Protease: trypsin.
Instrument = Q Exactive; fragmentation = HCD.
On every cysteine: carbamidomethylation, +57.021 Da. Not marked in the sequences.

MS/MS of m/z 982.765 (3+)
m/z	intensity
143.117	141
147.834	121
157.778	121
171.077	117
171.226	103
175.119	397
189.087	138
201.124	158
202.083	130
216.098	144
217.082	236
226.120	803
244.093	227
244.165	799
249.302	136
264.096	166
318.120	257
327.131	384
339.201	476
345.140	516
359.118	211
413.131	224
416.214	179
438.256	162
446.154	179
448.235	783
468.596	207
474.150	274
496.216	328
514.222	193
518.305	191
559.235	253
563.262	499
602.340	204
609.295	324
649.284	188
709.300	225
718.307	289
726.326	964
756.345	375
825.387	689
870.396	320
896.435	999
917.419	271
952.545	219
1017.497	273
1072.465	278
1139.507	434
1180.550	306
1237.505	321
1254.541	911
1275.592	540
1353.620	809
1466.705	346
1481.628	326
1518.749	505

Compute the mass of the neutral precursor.
2945.273 Da, where the mass equals 3 times (m/z − 1.00728).

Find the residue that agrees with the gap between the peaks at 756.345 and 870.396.
They sit 114.051 apart, and that matches asparagine (N) (residue mass 114.043).

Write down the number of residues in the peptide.
Its length is 25 residues.

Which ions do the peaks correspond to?
| m/z | ion |
|---|---|
| 896.435 | y7 |
| 726.326 | y5 |
| 1254.541 | y10 |
| 1353.620 | y11 |
| 448.235 | y3 |
| 825.387 | y6 |
| 563.262 | y4 |
| 1139.507 | y9 |
| 175.119 | y1 |
| 756.345 | b7 |
| 1466.705 | y12 |
| 496.216 | b5-H2O |
| 609.295 | b6-H2O |
| 1237.505 | y10-NH3 |
| 870.396 | b8 |
| 1072.465 | b10 |
| 318.120 | y2-NH3 |
| 244.093 | int EN |
| 709.300 | y5-NH3 |
| 359.118 | int DNE |
| 514.222 | b5 |
| 446.154 | int ENSD |
| 216.098 | int EN-CO |
| 189.087 | b2 |
| 202.083 | int NS |
| 171.077 | b2-H2O |

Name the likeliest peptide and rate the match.
STHSTIENSDCTFLVDNEAVYDICR - 0.99

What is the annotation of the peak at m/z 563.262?
m/z 563.262 corresponds to y4, i.e. the last 4 residues (DICR), charge 1+.

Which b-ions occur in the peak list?
b2, b5, b7, b8 and b10.

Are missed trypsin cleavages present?
The peptide contains none.

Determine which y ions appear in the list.
y1, y3, y4, y5, y6, y7, y9, y10, y11 and y12.